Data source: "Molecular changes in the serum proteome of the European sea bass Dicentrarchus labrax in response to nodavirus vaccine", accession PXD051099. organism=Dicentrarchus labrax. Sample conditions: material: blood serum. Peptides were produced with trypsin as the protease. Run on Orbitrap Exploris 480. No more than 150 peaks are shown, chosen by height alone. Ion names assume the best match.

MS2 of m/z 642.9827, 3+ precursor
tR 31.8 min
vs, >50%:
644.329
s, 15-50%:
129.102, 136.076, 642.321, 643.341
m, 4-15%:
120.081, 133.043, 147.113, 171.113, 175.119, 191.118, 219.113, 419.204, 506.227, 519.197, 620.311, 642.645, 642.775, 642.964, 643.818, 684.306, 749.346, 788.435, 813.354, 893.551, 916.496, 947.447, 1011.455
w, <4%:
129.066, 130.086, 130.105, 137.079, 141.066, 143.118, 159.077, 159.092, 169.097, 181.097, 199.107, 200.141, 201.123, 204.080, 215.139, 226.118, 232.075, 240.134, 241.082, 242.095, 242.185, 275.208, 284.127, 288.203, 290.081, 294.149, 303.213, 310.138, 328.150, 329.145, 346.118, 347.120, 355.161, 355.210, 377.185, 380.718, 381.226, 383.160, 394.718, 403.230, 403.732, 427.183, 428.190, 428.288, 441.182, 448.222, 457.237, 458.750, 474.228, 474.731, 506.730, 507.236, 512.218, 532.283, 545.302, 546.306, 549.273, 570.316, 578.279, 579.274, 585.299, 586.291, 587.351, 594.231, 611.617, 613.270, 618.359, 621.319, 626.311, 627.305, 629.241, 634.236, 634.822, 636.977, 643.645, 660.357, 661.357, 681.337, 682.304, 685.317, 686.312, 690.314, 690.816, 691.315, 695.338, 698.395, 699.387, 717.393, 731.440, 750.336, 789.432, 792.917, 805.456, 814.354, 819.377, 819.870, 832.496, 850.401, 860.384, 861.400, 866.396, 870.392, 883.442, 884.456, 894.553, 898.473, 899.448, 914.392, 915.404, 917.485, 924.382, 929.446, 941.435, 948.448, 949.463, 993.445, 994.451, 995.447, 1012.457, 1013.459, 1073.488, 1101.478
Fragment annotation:
ion	m/z
imm. F	120.081
y1-18	129.102
y1-17	130.086
y1-18 M+1	130.105
y1	147.113
a2	191.118
b2	219.113
y2	294.149
internal-PTE-18	310.138
internal-PTE	328.150
internal-AEGA	329.145
y3-64	377.185
b8^2	394.718
y3	441.182
y4-64	448.222
b9^2	458.750
y9-64^2	474.228
y9-64^2 M+1	474.731
y9^2	506.227
y9^2 M+1	506.730
y9^2 M+2	507.236
y4	512.218
y5-64	549.273
y5	613.270
y6-64	620.311
y6-64 M+1	621.319
precursor-18^3	636.977
y6	684.306
b7-18	699.387
b7	717.393
y7-64	749.346
b8	788.435
b8 M+1	789.432
y7	813.354
y7 M+1	814.354
y8-64	850.401
b9-18	898.473
b9-17	899.448
y8	914.392
b9	916.496
y9-64	947.447
y9-64 M+1	948.448
y9-18	993.445
y9-18 M+1	994.451
y9	1011.455
y9 M+1	1012.457
y9 M+2	1013.459
Sequences that fit:
1. FALKAEGAQPTEATAM[+15.9949]M[+15.9949]K (99%)
Chemical formula: C82H135N21O28S2
Backbone bonds with an ion: 12 of 17
From protein: Vitellogenin domain-containing protein (pum2, A0A8C4GTF6)
Location: 985-1002
Organism: Dicentrarchus labrax
Measured neutral mass: 1925.926 Da
Order not fixed by the main ion series: F1-A2, L3-G7